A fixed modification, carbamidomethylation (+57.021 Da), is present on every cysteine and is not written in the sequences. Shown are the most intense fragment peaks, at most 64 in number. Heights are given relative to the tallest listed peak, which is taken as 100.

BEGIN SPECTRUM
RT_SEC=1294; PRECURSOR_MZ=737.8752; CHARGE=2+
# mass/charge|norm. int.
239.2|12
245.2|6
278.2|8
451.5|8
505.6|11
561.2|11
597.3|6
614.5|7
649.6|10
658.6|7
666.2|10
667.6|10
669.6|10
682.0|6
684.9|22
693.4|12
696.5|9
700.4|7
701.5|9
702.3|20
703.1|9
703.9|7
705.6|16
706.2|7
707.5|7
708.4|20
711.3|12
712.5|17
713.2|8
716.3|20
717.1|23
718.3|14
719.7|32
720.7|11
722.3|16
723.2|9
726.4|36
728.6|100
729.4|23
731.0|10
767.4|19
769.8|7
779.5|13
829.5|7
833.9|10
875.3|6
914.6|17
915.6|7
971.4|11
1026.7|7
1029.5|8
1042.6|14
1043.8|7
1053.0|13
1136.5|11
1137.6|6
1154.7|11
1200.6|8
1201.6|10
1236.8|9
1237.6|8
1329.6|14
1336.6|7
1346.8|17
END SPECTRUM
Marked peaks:
- precursor-H2O++, 728.6
- y7, 708.4
- b6, 767.4
- b7, 914.6
- b9, 1042.6
- y8, 779.5
- b8, 971.4
- y6, 561.2
- b11, 1200.6
- b7 M+1, 915.6
Possible identities:
  FRQTYAFGAGTQK, probability 99%
Theoretical neutral mass: 1473.7365 Da; Share of listed intensity explained: 26%; Cleavages seen: 6 of 12; Measured neutral mass: 1473.736 Da; Order taken from the database: F1-Y5, G10-T11, Q12-K13

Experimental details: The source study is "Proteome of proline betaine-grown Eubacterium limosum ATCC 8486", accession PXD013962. The sample was prepared from Eubacterium limosum. The digesting enzyme was trypsin. The instrument in this experiment was Orbitrap Fusion. Expect fragment mass errors of up to 0.5 m/z.